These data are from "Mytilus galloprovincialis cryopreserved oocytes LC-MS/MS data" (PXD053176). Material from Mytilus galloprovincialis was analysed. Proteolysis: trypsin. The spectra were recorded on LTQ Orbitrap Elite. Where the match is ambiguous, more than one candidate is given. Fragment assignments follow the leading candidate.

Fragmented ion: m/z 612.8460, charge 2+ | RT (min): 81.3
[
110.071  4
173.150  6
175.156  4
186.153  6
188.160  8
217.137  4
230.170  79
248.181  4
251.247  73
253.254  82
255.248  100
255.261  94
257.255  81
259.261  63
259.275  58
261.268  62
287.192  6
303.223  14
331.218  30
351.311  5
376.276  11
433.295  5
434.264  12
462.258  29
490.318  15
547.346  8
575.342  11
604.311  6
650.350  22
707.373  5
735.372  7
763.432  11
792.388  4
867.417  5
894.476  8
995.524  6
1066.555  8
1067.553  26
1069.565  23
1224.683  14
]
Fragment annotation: {"376.276": "y1", "433.295": "y2", "490.318": "y3", "650.350": "y4", "763.432": "y5", "894.476": "y6", "331.218": "b1", "462.258": "b2", "575.342": "b3", "735.372": "b4", "792.388": "b5", "303.223": "a1", "434.264": "a2", "547.346": "a3", "707.373": "a4", "1224.683": "precursor", "230.170": "whole tag"}
Proposed sequence: (+229.16)-TMLC(+57.02)GGK(+229.16), 99%
Mods: a TMT 6/10/11-plex tag on the N-terminus, carbamidomethylation on C4 and a TMT 6/10/11-plex tag on K7 | Chemical formula: C46[13C]8H95N11[15N]2O14S2 | Calculated monoisotopic mass: 1223.6772 Da | Matched intensity: 28% | Backbone bonds with an ion: 6 of 6 | Protein: Trypsin (MGAL_10B010590, A0A8B6E662) | Location: 209-215 | Taxon: Mytilus galloprovincialis